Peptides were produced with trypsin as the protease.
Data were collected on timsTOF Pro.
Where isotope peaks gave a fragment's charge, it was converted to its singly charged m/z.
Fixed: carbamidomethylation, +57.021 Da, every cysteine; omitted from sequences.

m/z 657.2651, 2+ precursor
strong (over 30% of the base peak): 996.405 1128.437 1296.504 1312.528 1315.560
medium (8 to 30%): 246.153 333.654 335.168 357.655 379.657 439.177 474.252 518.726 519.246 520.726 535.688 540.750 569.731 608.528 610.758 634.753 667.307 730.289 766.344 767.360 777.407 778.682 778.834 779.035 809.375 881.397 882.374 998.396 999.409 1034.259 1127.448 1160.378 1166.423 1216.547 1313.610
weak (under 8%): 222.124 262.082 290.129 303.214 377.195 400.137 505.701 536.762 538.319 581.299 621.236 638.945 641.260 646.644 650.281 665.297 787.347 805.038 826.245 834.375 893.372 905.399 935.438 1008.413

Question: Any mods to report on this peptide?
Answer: None to report.

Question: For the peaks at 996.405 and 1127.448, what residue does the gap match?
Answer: That is a gap of 131.043, so it matches methionine (M) (residue mass 131.040).

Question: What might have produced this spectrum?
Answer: WMDDTCDSKR [confident, 99%]

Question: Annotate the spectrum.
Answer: 290.129 is a2+, 303.214 is y2+, 665.297 is y5+, 766.344 is y6+, 996.405 is y8+, 1127.448 is y9+